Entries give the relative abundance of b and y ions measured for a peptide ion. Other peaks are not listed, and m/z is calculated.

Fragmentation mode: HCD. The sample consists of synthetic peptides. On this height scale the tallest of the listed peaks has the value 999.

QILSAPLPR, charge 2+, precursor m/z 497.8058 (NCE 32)
175.119 157 y1
241.658 113 y4^2+
242.150 204 b2
272.172 155 y2
277.176 43 y5^2+
355.234 57 b3
377.235 17 y7^2+
385.256 32 y3
482.309 900 y4
553.346 254 y5
610.356 2 b6
640.378 727 y6
753.462 999 y7
866.546 59 y8

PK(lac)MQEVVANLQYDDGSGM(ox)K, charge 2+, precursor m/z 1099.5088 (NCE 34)
147.113 228 y1
298.176 999 b2
429.217 270 b3
495.223 214 y5
557.275 231 b4
686.318 323 b5
785.386 194 b6
884.455 228 b7

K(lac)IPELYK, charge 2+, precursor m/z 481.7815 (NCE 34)
147.113 269 y1
310.176 200 y2
314.207 78 b2
325.181 76 y5^2+
423.260 195 y3
552.303 58 y4
649.356 999 y5
762.440 50 y6

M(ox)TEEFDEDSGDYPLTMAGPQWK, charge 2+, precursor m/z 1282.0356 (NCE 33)
147.113 76 y1
249.090 534 b2
333.192 266 y2
378.133 280 b3
507.176 349 b4
558.303 567 y4
615.325 724 y5
654.244 109 b5
686.362 589 y6
769.271 73 b6
817.403 366 y7
918.450 362 y8
1031.534 135 y9
1128.587 999 y10
1291.650 280 y11
1463.699 169 y13
1550.731 137 y14
1665.758 71 y15

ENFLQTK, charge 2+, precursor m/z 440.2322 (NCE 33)
147.113 999 y1
244.093 108 b2
248.160 260 y2
376.219 149 y3
489.303 220 y4
636.372 117 y5
750.414 30 y6

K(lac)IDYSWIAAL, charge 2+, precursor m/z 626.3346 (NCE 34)
132.102 810 y1
203.139 804 y2
314.207 391 b2
429.234 476 b3
433.208 999 b6^2+
592.298 270 b4
679.330 493 b5
865.409 942 b6

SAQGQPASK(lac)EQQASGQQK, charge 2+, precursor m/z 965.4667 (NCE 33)
159.076 129 b2
287.135 165 b3
344.156 195 b4
460.251 128 y4
472.215 74 b5
547.283 235 y5
618.321 210 y6
729.863 205 y13^2+
746.379 111 y7
874.438 75 y8
1003.480 192 y9
1203.596 122 y10
1290.628 226 y11
1458.718 999 y13

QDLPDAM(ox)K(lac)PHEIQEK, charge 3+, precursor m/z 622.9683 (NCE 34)
147.113 734 y1
244.093 823 b2
357.177 332 b3
404.214 128 y3
517.298 145 y4
646.341 330 y5
649.824 263 y10^2+
707.338 387 y11^2+
755.864 694 y12^2+
880.452 999 y7
1080.568 141 y8

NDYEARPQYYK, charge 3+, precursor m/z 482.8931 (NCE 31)
147.113 431 y1
230.077 380 b2
237.123 7 y3^2+
310.176 223 y2
349.679 54 y5^2+
393.140 36 b3
427.730 74 y6^2+
463.248 999 y7^2+
473.239 113 y3
487.720 32 b8^2+
527.769 971 y8^2+
601.298 81 y4
609.301 604 y9^2+
666.815 326 y10^2+
698.351 278 y5
854.452 18 y6
925.489 36 y7
974.433 7 b8
1054.532 54 y8

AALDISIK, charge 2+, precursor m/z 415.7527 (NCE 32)
143.081 478 b2
147.113 149 y1
230.660 3 y4^2+
256.166 39 b3
260.197 144 y2
344.716 3 y6^2+
371.193 9 b4
380.234 4 y7^2+
460.313 235 y4
571.309 24 b6
575.340 806 y5
688.424 999 y6
759.461 2 y7

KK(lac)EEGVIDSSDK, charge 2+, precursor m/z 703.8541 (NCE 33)
147.113 980 y1
262.140 499 y2
329.218 632 b2
349.172 267 y3
436.204 974 y4
458.261 189 b3
551.231 564 y5
587.304 188 b4
664.315 631 y6
743.393 298 b6
820.405 593 y8
856.477 188 b7
949.447 500 y9
971.504 416 b8
1078.490 999 y10
1260.595 306 b11
1278.606 897 y11

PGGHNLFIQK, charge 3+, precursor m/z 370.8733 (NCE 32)
138.089 4 y2^2+
147.113 490 y1
155.081 36 b2
175.085 227 b4^2+
194.631 10 y3^2+
212.103 8 b3
232.106 999 b5^2+
268.166 21 y4^2+
275.171 480 y2
288.648 480 b6^2+
324.708 15 y5^2+
349.162 489 b4
362.182 288 b7^2+
388.255 350 y3
418.724 59 b8^2+
450.259 122 y7^2+
463.205 435 b5
478.769 32 y8^2+
482.754 16 b9^2+
507.280 240 y9^2+
535.324 462 y4
576.289 245 b6
648.408 121 y5
723.357 330 b7
762.451 82 y6
836.441 62 b8
899.510 2 y7

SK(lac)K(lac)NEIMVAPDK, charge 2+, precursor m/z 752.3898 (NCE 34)
147.113 546 y1
262.140 187 y2
288.155 465 b2
359.193 999 y3
430.230 719 y4
488.271 238 b3
529.298 199 y5
660.339 280 y6
731.357 96 b5
773.423 143 y7
902.465 121 y8
1016.508 351 y9
1216.624 348 y10